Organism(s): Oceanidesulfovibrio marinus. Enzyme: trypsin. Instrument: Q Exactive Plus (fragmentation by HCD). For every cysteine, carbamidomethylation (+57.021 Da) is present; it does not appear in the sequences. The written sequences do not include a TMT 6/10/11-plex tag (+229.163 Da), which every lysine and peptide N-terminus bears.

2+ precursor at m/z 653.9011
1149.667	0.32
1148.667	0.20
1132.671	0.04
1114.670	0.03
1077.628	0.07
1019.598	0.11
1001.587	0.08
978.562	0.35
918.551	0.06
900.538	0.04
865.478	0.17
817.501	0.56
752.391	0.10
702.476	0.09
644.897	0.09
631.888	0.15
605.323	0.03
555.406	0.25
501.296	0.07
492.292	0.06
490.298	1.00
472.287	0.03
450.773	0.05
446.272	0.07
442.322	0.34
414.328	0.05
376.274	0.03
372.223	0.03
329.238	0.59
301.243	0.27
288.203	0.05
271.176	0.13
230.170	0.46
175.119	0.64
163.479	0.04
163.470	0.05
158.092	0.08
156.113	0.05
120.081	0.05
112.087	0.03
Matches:
- VIIFDTTLR (0.99)
Modified residues: only the fixed ones; Molecular formula: C58[13C]4H104N13[15N]O16; Calculated monoisotopic mass: 1305.7859 Da; Precursor mass error: +1.3 ppm; Bonds covered: 8 of 8; Protein match: 2-isopropylmalate synthase (leuA, A0A6P1ZK87); Location: 5-13; Observed mass: 1305.788 Da
Peak annotations: 112.087 (imm. R-NH3) | 120.081 (imm. F) | 158.092 (y1-NH3+) | 175.119 (y1+) | 230.170 (whole tag) | 271.176 (y2-NH3+) | 288.203 (y2+) | 301.243 (a1+) | 329.238 (b1+) | 372.223 (y3-NH3+) | 414.328 (a2+) | 442.322 (b2+) | 472.287 (y4-H2O+) | 490.298 (y4+) | 555.406 (b3+) | 605.323 (y5+) | 644.897 (precursor-H2O++) | 702.476 (b4+) | 752.391 (y6+) | 817.501 (b5+) | 865.478 (y7+) | 900.538 (b6-H2O+) | 918.551 (b6+) | 978.562 (y8+) | 1001.587 (b7-H2O+) | 1019.598 (b7+) | 1114.670 (b8-H2O+) | 1132.671 (b8+)